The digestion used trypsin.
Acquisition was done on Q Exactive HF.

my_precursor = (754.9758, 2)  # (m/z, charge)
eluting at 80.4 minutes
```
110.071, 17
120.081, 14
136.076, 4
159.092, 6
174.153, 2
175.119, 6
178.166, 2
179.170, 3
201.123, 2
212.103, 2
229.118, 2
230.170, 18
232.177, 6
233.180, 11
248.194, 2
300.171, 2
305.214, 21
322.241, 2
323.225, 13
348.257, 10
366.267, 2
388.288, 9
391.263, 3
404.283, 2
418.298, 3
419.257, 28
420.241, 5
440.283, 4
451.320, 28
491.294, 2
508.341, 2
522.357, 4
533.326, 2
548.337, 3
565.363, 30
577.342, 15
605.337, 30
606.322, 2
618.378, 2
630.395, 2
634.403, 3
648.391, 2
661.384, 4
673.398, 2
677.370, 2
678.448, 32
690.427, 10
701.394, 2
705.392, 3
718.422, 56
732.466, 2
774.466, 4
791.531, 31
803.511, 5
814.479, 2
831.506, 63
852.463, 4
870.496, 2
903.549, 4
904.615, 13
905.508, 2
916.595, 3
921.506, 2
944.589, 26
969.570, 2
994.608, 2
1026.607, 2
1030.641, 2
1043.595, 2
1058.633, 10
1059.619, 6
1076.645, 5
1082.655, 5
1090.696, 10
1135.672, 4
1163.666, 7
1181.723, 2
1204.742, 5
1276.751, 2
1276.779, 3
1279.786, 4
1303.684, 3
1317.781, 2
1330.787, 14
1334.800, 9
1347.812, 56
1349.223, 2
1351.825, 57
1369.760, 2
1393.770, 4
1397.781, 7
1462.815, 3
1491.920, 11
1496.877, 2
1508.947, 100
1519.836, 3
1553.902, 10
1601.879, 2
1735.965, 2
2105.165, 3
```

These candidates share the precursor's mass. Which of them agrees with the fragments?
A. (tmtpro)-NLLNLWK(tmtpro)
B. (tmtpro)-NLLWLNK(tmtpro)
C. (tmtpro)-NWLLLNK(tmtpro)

(tmtpro)-NWLLLNK(tmtpro), choice C.

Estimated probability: 99%
Fragment assignments: 159.092 is W immonium, 300.171 is internal WL, 305.214 is tag ion, 391.263 is a1, 419.257 is b1, 451.320 is y1, 548.337 is y2-NH3, 565.363 is y2, 577.342 is a2, 605.337 is b2, 678.448 is y3, 690.427 is a3, 701.394 is b3-NH3, 718.422 is b3, 791.531 is y4, 803.511 is a4, 814.479 is b4-NH3, 831.506 is b4, 904.615 is y5, 916.595 is a5, 944.589 is b5, 1030.641 is a6, 1058.633 is b6, 1090.696 is y6, 1508.947 is precursor